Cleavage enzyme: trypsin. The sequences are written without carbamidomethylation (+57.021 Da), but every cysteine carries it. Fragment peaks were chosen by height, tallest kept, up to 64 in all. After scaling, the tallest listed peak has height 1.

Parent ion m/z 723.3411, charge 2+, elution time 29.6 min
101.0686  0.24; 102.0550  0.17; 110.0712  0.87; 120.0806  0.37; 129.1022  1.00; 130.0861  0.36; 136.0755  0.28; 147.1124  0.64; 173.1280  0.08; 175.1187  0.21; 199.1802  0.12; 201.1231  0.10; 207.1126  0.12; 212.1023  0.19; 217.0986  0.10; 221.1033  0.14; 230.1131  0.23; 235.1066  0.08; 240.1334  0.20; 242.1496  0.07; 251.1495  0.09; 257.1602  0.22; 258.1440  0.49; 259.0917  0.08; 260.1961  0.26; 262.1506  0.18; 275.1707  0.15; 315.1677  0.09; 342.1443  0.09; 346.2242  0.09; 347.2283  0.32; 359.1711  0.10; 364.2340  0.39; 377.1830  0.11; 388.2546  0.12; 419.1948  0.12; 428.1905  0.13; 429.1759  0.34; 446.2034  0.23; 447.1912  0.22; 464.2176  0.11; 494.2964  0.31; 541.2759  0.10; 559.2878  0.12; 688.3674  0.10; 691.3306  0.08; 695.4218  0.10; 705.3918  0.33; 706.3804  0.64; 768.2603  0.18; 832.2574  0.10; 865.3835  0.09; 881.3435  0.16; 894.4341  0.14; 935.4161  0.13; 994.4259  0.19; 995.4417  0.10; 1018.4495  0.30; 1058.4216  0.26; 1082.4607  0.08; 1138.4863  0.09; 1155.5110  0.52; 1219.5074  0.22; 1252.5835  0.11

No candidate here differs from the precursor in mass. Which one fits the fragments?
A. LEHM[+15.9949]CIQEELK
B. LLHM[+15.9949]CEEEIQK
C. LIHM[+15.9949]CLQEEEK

B, namely LLHM[+15.9949]CEEEIQK.

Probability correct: 0.99
Peaks accounted for: 102.0550 (imm(E)) | 110.0712 (imm(H)) | 129.1022 (y1-H2O) | 130.0861 (y1-NH3) | 147.1124 (y1) | 199.1802 (a2) | 257.1602 (y2-H2O) | 258.1440 (y2-NH3) | 275.1707 (y2) | 346.2242 (b3-H2O) | 364.2340 (b3) | 388.2546 (y3) | 865.3835 (b7-CH4SO) | 935.4161 (y7) | 994.4259 (b8-CH4SO) | 1018.4495 (y8-CH4SO) | 1058.4216 (b8) | 1155.5110 (y9-CH4SO) | 1219.5074 (y9)